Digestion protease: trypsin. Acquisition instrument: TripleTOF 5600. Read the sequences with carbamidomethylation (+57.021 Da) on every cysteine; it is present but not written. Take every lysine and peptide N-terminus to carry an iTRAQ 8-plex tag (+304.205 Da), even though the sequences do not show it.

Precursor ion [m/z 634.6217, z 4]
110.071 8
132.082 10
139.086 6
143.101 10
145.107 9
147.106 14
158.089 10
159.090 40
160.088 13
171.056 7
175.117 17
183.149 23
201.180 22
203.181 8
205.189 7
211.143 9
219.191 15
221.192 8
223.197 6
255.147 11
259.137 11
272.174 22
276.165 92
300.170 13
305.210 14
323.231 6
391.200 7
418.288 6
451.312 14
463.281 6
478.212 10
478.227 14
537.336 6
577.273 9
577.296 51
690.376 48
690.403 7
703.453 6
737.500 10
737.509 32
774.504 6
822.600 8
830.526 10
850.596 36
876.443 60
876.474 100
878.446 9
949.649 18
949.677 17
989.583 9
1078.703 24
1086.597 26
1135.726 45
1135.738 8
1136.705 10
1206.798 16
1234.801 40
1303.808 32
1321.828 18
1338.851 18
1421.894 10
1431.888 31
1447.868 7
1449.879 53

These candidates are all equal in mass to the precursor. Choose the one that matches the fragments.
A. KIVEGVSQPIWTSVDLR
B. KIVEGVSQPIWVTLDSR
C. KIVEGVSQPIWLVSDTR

Final answer: C, KIVEGVSQPIWLVSDTR.

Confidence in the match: firm, 99%
Interpreted peaks: 159.090: immonium W | 175.117: y1 | 183.149: PI-CO internal | 211.143: PI internal | 259.137: y2-NH3 | 272.174: IW-CO internal | 276.165: y2 | 300.170: IW internal | 305.210: cleaved tag | 391.200: y3 | 478.227: y4 | 577.296: y5 | 690.376: y6 | 737.509: b1 | 822.600: a2 | 830.526: b10++ | 850.596: b2 | 876.443: y7 | 949.677: b3 | 1078.703: b4 | 1086.597: y9 | 1135.726: b5 | 1206.798: a6 | 1234.801: b6 | 1303.808: b7-H2O | 1321.828: b7 | 1421.894: a8 | 1431.888: b8-H2O | 1449.879: b8